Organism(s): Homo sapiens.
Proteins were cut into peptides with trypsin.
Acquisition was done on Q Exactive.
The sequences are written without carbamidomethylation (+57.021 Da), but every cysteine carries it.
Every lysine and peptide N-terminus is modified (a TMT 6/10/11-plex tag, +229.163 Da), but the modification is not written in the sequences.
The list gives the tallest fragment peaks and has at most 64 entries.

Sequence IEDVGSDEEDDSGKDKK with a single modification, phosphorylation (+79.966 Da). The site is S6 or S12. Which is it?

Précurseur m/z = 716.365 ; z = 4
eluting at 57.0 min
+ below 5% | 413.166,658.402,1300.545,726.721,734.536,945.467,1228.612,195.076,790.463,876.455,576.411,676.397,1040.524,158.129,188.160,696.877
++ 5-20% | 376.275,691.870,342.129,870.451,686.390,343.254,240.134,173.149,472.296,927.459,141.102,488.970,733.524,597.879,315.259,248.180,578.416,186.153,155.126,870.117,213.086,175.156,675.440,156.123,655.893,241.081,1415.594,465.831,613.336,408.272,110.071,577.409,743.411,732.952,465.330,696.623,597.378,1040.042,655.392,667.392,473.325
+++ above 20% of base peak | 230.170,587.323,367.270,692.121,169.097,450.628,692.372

Evidence: y(6)+++ at 450.628, y(7)+++ at 488.970 and y(6)++ at 675.440. Fits S6. Does not fit S12. The site of modification is S6; the peptide is IEDVGS[+79.9663]DEEDDSGKDKK.

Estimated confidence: very strong
Ion assignments:
intact tag	230.170
a(1)	315.259
b(1)	343.254
y(2)++	367.270
y(1)	376.275
y(6)+++	450.628
b(2)	472.296
y(7)+++	488.970
b(3)	587.323
y(10)+++	613.336
y(6)++	675.440
b(4)	686.390
precursor-H3PO4++++	691.870
precursor-H3PO4++++ isotope	692.121
precursor-H3PO4++++ 2nd isotope	692.372
y(7)++	732.952
b(5)	743.411
y(8)++	790.463
b(7)-H3PO4	927.459
y(13)-H3PO4++	1040.042
b(11)-H3PO4	1415.594